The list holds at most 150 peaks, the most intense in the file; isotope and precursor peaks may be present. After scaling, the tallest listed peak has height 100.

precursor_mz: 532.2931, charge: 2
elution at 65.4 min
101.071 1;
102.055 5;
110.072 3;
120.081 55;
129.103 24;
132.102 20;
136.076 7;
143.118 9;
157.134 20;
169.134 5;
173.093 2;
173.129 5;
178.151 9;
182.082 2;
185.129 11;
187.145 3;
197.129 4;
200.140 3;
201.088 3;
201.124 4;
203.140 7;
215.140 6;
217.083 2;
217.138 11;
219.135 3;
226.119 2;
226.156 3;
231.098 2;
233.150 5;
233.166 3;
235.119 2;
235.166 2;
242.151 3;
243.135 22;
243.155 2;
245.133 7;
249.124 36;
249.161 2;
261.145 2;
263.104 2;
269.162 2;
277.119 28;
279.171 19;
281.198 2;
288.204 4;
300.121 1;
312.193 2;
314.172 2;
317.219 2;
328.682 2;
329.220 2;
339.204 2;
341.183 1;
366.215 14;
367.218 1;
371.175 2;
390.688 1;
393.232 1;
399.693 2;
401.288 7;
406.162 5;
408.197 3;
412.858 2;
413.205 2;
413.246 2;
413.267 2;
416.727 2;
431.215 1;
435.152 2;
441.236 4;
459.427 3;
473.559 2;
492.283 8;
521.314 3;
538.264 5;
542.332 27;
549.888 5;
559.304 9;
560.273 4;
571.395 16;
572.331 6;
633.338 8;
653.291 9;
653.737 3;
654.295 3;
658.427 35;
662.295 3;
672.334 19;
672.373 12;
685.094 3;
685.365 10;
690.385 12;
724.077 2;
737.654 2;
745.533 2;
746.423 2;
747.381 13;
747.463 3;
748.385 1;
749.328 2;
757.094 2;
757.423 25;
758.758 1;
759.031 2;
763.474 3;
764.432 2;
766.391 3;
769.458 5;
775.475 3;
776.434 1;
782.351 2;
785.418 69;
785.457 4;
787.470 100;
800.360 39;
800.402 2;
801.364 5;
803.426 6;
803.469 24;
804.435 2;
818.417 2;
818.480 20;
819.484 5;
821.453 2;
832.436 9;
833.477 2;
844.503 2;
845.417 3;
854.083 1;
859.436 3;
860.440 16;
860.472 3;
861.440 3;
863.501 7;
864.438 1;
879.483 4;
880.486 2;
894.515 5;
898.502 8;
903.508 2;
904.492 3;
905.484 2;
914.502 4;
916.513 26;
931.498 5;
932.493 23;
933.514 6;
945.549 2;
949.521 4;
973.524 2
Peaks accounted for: 102.055: Imm-E, 120.081: Imm-F, 132.102: y1, 249.124: a2, 277.119: b2, 288.204: y2, 401.288: y3, 406.162: b3, 571.395: y5, 658.427: y6, 769.458: y7-H2O, 787.470: y7, 898.502: y8-H2O, 904.492: a8, 916.513: y8, 932.493: b8
Interpretation: FEESGLIRI (0.99)
Chemical formula: C48H78N12O15
Cleavages seen: 7 of 8
Observed mass: 1062.572 Da

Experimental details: Organism: Homo sapiens. Digestion: none; peptides measured without protease treatment. Acquired on Q Exactive HF.